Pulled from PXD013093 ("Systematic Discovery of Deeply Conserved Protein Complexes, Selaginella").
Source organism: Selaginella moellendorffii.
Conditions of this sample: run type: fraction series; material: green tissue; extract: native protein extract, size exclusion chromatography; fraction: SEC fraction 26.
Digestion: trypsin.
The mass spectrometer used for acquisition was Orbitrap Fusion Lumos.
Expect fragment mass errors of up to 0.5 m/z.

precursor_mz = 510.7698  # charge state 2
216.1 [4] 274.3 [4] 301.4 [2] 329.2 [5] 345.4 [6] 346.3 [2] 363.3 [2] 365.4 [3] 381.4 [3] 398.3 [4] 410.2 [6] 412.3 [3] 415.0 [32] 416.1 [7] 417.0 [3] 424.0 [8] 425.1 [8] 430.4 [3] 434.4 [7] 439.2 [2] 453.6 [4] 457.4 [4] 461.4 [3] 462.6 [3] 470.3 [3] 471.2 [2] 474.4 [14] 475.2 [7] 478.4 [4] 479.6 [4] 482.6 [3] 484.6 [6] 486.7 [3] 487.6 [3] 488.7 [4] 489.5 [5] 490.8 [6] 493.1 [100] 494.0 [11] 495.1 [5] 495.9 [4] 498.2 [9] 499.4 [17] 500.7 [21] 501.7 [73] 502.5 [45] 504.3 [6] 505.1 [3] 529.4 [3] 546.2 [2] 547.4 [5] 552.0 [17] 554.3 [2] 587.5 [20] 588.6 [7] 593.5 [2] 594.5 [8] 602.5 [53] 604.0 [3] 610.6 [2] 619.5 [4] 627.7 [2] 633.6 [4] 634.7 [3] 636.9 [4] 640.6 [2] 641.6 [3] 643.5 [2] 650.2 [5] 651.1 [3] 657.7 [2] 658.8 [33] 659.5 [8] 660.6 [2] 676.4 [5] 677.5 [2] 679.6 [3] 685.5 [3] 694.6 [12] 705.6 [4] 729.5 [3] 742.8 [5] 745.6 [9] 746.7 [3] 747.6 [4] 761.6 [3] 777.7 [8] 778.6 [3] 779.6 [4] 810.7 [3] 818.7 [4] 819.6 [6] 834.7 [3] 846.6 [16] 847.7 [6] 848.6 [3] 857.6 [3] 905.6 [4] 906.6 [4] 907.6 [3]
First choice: SSTSALEAVR (confident, 99%)
Monoisotopic mass: 1019.5247 Da | Error: +0.3 ppm | Matched intensity: 27% | Observed mass: 1019.525 Da | Residues whose order the peaks leave open: V9-R10
What each peak is:
y2	274.3
b4	363.3
y8-18(2+)	415.0
y8(2+)	424.0
b5	434.4
y4	474.4
prec-18(2+)	501.7
b6-18	529.4
b6	547.4
y5	587.5
y5 13C	588.6
b7	676.4
b7 13C	677.5
b8-18	729.5
y7	745.6
y7 13C	746.7
b8	747.6
y8 or b9	846.6